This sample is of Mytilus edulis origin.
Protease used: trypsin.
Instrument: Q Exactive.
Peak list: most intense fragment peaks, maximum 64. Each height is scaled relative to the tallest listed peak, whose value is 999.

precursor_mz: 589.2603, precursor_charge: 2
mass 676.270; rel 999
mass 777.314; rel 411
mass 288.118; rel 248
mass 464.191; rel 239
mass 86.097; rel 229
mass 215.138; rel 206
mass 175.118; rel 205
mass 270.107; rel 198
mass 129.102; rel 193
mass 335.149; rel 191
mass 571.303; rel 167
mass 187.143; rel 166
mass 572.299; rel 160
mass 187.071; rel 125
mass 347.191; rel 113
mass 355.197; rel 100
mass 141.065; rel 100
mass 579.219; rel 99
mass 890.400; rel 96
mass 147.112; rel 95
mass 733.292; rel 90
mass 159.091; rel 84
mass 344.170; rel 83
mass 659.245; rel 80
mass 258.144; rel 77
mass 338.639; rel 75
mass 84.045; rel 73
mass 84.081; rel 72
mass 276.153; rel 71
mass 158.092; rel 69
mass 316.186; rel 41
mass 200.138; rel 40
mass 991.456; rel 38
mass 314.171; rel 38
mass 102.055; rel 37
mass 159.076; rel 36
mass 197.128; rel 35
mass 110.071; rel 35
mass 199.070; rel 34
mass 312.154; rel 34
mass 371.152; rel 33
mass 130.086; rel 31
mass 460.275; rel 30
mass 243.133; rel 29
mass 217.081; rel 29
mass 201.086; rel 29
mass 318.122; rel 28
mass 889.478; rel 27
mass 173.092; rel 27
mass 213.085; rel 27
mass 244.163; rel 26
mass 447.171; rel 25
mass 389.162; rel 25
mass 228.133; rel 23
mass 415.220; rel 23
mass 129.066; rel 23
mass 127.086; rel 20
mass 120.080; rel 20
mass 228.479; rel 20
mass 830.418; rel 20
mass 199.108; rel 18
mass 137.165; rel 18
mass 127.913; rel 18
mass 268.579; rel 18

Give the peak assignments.
175.118 [y1], 335.149 [y2], 464.191 [y3], 579.219 [y4], 676.270 [y5], 338.639 [y5^2], 777.314 [y6], 389.162 [y6^2], 890.400 [y7], 991.456 [y8], 187.071 [b2], 288.118 [b3], 158.092 [y1-NH3], 318.122 [y2-NH3], 659.245 [y5-NH3], 270.107 [b3-H2O], 159.076 [a2], 187.143 [internal TL-CO], 197.128 [internal TL-H2O], 199.070 [internal DT-H2O], 199.108 [internal TP], 213.085 [internal PD], 215.138 [internal TL], 217.081 [internal DT], 316.186 [internal TLT], 84.045 [imm(E-H2O)], 86.097 [imm(L/I)], 102.055 [imm(E)]

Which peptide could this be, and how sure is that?
ADTLTPDEC(cam)R
Reliability: 99%

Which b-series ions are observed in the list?
b2 and b3.